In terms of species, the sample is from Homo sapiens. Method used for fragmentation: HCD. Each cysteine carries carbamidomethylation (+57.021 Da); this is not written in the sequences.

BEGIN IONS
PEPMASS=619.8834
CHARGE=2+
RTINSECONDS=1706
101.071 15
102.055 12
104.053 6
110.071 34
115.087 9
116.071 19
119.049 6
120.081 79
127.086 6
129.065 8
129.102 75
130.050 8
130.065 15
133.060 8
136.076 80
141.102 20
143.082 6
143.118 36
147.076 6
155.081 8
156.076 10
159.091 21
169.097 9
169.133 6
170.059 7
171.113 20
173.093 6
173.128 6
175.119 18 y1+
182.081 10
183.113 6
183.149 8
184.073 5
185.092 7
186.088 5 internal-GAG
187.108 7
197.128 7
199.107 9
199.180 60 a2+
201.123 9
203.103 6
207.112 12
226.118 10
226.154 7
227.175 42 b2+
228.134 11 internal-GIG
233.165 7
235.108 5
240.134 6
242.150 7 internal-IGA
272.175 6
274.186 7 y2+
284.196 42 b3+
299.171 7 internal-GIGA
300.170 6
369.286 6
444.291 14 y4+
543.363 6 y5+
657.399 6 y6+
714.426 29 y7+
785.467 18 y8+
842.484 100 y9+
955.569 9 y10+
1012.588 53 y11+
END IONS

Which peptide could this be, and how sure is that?
LLGIGAGNVAVVR (confidence 99%)

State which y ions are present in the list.
y1, y2, y4, y5, y6, y7, y8, y9, y10 and y11.

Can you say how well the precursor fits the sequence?
The expected m/z is 619.8826, making the error +1.3 ppm.

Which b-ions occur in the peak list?
b2 and b3.

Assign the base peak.
The ion y9+ accounts for m/z 842.484: the last 9 residues (GAGNVAVVR), charge 1+.